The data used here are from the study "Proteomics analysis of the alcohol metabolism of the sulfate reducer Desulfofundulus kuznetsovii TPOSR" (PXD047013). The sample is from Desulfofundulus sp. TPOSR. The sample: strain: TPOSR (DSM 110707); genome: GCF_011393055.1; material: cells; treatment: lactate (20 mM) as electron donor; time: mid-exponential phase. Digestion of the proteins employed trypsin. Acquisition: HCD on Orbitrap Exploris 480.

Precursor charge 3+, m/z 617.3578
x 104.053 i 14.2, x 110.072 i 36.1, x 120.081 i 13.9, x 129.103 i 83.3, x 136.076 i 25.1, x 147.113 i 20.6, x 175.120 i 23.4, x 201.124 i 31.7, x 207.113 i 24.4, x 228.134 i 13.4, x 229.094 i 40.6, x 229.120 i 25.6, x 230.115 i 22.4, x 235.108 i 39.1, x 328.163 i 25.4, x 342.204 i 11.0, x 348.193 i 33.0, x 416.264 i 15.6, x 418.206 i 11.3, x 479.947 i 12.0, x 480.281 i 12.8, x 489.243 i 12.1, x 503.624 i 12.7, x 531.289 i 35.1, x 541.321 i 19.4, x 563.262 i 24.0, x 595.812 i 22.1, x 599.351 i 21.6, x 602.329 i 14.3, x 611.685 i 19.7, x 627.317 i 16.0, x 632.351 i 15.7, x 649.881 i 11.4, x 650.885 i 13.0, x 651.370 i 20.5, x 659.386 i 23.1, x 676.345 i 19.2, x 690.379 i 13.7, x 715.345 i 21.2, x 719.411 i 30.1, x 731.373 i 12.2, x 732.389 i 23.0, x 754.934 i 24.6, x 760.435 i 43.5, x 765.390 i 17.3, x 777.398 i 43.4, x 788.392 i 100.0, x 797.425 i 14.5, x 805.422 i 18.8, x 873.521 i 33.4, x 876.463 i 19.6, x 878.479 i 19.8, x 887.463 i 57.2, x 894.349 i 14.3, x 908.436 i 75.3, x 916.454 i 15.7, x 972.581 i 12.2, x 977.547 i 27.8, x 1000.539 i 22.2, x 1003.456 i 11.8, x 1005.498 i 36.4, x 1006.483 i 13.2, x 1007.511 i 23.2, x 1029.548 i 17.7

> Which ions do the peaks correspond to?
175.120 is y1+; 416.264 is y4+; 531.289 is y5+; 659.386 is y6+; 760.435 is y7+; 873.521 is y8+; 972.581 is y9+; 650.885 is y12++; 719.411 is y13++; 754.934 is y14++; 503.624 is y14+++; 541.321 is y15+++; 229.120 is b2+; 342.204 is b3+; 765.390 is b7+; 878.479 is b8+; 977.547 is b9+; 201.124 is a2+; 611.685 is prec-NH3+++; 110.072 is Imm-H

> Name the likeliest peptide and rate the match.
{"DLLAHNTLVITKDAVAR": 0.99}